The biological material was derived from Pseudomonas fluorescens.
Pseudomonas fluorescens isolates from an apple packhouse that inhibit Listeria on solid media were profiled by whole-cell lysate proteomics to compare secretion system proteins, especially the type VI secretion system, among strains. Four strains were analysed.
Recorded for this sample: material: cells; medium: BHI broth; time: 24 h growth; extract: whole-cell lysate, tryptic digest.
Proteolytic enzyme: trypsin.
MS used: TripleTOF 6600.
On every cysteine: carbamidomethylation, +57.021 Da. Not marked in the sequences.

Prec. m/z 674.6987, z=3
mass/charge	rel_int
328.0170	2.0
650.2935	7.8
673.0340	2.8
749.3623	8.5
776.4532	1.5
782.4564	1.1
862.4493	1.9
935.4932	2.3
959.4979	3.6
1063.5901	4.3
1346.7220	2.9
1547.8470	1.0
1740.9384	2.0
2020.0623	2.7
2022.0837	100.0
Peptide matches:
1) [Gln->pyro-Glu]-QAVPTLRADKPLVGTGMER - 90%
Modified residues: cyclisation to pyroglutamate on the N-terminus; Chemical formula: C87H148N26O27S; Monoisotopic mass: 2021.0728 Da; Explained intensity: 90%; Backbone bonds with an ion: 6 of 18; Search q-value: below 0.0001; Source protein: DNA-directed RNA polymerase subunit beta (rpoB, Q3K5Y1); Protein positions: 693-711; Species: Pseudomonas fluorescens; Order not shown by the fragments: Q1-V3, P4-D9, G14-R19
What each peak is:
  650.2935 y_6
  749.3623 y_7
  862.4493 y_8
  959.4979 y_9
  1740.9384 y_16
  935.4932 b_9
  1063.5901 b_10
  2022.0837 precursor